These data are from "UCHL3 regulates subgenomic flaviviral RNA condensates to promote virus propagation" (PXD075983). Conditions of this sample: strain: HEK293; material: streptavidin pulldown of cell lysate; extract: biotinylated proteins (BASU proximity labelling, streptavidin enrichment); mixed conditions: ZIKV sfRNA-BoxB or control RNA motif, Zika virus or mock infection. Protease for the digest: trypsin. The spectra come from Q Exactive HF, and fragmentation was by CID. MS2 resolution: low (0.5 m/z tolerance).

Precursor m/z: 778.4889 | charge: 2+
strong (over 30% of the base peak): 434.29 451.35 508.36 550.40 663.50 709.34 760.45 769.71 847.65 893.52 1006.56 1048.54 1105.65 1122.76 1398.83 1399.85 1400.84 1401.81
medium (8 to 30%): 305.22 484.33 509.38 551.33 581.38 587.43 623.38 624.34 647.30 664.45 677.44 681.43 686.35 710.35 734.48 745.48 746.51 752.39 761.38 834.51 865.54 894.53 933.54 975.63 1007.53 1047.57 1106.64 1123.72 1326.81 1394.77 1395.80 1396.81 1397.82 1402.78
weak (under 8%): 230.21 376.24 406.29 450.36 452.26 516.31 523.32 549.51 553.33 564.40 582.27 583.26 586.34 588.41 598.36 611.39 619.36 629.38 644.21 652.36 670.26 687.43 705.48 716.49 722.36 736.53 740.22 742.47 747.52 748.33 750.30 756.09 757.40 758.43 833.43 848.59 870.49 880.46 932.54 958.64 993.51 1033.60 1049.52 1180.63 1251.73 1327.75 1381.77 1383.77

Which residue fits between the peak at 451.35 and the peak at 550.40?
gap=99.05; residue=valine (V); residue mass=99.07

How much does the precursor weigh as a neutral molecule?
From (m/z − 1.00728) × 2 we get 1554.963 Da.

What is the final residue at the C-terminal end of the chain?
Lysine [K].

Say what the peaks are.
* 451.35 = y1
* 550.40 = y2
* 663.50 = y3
* 847.65 = y5
* 975.63 = y6
* 1122.76 = y7
* 434.29 = b1
* 581.38 = b2
* 709.34 = b3
* 893.52 = b5
* 1006.56 = b6
* 1105.65 = b7
* 958.64 = y6-NH3
* 406.29 = a1
* 553.33 = a2
* 681.43 = a3
* 865.54 = a5
* 769.71 = prec-H2O^2
* 452.26 = y1 M+1
* 551.33 = y2 M+1
* 582.27 = b2 M+1
* 664.45 = y3 M+1
* 710.35 = b3 M+1
* 848.59 = y5 M+1
* 894.53 = b5 M+1
* 1007.53 = b6 M+1
* 1106.64 = b7 M+1
* 1123.72 = y7 M+1

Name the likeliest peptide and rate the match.
[+304.2071]-EFQALIVK[+304.2071], almost certain, 98%

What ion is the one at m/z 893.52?
m/z 893.52, ion b5, the first 5 residues (EFQAL), charge 1+.

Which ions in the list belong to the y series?
y1, y2, y3, y5, y6 and y7.

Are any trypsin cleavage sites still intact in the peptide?
No site was missed.